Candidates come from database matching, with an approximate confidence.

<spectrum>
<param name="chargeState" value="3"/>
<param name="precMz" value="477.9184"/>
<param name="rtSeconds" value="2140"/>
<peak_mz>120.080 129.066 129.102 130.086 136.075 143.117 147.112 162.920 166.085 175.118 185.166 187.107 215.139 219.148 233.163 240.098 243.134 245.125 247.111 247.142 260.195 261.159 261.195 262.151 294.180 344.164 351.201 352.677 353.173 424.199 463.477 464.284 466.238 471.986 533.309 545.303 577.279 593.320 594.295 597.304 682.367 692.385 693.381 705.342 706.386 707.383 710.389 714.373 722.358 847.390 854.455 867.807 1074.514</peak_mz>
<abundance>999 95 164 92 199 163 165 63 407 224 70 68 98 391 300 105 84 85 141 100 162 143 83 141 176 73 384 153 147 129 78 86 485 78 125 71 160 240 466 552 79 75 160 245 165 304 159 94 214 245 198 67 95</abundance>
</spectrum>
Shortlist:
#1 VM(ox)PPVGIQQGFSR (0.99)
Modifications: oxidation on M2; Calculated monoisotopic mass: 1430.7340 Da; Precursor error: -0.5 ppm; Matched intensity: 53%; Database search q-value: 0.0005; Protein: Arf-GAP domain-containing protein (git-1, Q19467); Organism: Caenorhabditis elegans; Measured neutral mass: 1430.733 Da; Residues the ladder does not order: V1-M2, P4-G6, G10-F11
Annotated peaks: 120.08 = imm(F), 175.12 = y1, 245.13 = y2-17, 247.11 = b2, 262.15 = y2, 294.18 = internal PPV, 344.16 = b3, 351.20 = internal PPVG, 352.68 = y6-18^2, 353.17 = y6-17^2, 464.28 = internal PPVGI, 466.24 = y4, 533.31 = b6-64, 577.28 = y5-17, 593.32 = y11^2, 594.30 = y5, 597.30 = b6, 692.39 = b7-18, 705.34 = y6-17, 710.39 = b7, 722.36 = y6

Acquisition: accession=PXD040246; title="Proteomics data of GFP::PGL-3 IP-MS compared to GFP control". In terms of species, the sample is from Caenorhabditis elegans. Conditions of this sample: material: embryos; treatment: heat stress (26 °C); extract: GFP-Trap immunoprecipitation. Enzymatic digestion was performed using trypsin. Note that the data were acquired on Orbitrap Exploris 480 with HCD fragmentation.